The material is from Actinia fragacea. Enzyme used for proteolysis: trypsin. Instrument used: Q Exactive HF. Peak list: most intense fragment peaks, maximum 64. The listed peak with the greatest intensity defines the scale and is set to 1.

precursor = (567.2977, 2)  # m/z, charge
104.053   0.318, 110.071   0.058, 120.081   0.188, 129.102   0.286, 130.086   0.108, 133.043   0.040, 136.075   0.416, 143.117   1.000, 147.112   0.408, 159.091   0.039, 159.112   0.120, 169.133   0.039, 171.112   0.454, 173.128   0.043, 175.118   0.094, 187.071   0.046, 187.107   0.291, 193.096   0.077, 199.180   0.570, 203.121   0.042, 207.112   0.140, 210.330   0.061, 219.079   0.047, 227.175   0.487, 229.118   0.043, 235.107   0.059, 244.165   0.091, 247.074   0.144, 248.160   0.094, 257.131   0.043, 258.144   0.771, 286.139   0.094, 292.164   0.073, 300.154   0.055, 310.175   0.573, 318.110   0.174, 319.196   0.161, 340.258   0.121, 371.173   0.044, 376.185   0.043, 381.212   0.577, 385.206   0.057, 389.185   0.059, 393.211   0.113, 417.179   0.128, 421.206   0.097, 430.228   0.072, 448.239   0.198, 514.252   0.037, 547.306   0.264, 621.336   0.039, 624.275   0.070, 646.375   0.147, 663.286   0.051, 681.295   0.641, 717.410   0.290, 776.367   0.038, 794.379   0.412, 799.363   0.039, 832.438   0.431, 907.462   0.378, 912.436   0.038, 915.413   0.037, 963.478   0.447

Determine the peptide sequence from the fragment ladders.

From precursor m/z 567.2977 and charge 2+, the neutral mass comes to 1132.581 Da.

y ions: C-terminus first, starting mass water plus a proton (19.018):
y1 147.112: +128.094 = K
y2 248.160: +101.048 = T
y3 319.196: +71.036 = A
y4 448.239: +129.043 = E
y5 547.306: +99.067 = V
y6 646.375: +99.069 = V
y7 717.410: +71.035 = A
y8 832.438: +115.028 = D
y9 963.478: +131.040 = M
MH+ - last y ion: 170.11 = a gap that fits A + V, or G + L/I (order open)

Starting from a proton (1.007), the b series reads from the N-terminus:
b2 171.112: +170.105 = a gap that fits A + V, or G + L/I (order open)
b4 417.179: +246.067 = a gap that fits D + M (order open)

Reading, N- to C-terminus: (170.105 Da)MDAVVEATK (unresolved stretches are given as masses).

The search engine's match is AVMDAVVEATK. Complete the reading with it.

The gap of 170.105 is AV, calculated 170.106.
The whole peptide comes to 1132.580 Da, against 1132.581 measured.

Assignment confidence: firm, 99%
Marked peaks: imm M = 104.053, y1-H2O = 129.102, y1-NH3 = 130.086, a2 = 143.117, y1 = 147.112, b2 = 171.112, y2 = 248.160, int. DAV = 286.139, int. VEA = 300.154, int. MDA = 318.110, y3 = 319.196, int. DAVV = 385.206, a4 = 389.185, b4 = 417.179, y4-H2O = 430.228, y4 = 448.239, y5 = 547.306, y6 = 646.375, y7 = 717.410, y8 = 832.438, y9 = 963.478
Likely co-fragmented peptide: LIIIGTTSC[+57.0215]R (2+), giving y1 = 175.118, b2 = 227.175, b3 = 340.258, y5 = 624.275, y6 = 681.295, y7 = 794.379, y8 = 907.462